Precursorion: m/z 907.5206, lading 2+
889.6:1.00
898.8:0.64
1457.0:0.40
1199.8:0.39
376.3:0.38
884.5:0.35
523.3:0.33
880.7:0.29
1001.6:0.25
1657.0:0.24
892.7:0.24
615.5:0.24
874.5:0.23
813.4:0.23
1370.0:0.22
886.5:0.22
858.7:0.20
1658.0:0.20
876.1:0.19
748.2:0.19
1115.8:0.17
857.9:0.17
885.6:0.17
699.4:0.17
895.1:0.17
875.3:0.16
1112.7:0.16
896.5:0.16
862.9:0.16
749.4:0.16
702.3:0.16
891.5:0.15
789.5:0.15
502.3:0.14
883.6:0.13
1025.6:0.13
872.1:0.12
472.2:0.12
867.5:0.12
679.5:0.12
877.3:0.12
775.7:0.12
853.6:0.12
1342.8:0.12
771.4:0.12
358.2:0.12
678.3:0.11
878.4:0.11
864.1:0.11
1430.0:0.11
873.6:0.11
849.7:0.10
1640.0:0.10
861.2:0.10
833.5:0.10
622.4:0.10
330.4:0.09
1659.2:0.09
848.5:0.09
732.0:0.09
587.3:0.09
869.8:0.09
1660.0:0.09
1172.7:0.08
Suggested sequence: (tmt)-QSGLSSLVNGK(ac)SPIR
Probability correct: 99%
Mods: a TMT 6/10/11-plex tag on the N-terminus and acetylation on K11
Elemental formula: C75[13C]4H137N22[15N]O25
Precursor error: +0.3 ppm
Cleavages seen: 12 of 14
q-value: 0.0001
From protein: E3 ubiquitin-protein ligase TRIM33 (TRIM33, Q9UPN9)
Protein's organism: Homo sapiens
Residues whose order the peaks leave open: L7-V8, P13-I14
Fragment assignments:
| m/z | ion |
|---|---|
| 472.2 | y4 |
| 699.4 | y6 |
| 813.4 | y7 |
| 1025.6 | y9 |
| 1112.7 | y10 |
| 1199.8 | y11 |
| 1370.0 | y13 |
| 1457.0 | y14 |
| 358.2 | b1 |
| 502.3 | b3 |
| 615.5 | b4 |
| 702.3 | b5 |
| 789.5 | b6 |
| 1001.6 | b8 |
| 1115.8 | b9 |
| 1172.7 | b10 |
| 1342.8 | b11 |
| 1430.0 | b12 |
| 1640.0 | b14 |
| 771.4 | b6-H2O |
| 884.5 | b7-H2O |
| 330.4 | a1 |
| 898.8 | p-H2O++ |

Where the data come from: Sample species: Homo sapiens. The sample: material: cells; health: high grade serous ovarian cancer; extract: acetyl-lysine peptide enrichment (acetylome); multiplexed conditions: cell line pairs (platinum-sensitive and resistant), carboplatin 8 h, 24 h or vehicle, plus bridge channel. The proteins underwent trypsin digestion. Precursors were fragmented using CID; instrument: Orbitrap Fusion. Low-resolution MS/MS; allow 0.5 m/z on fragment masses.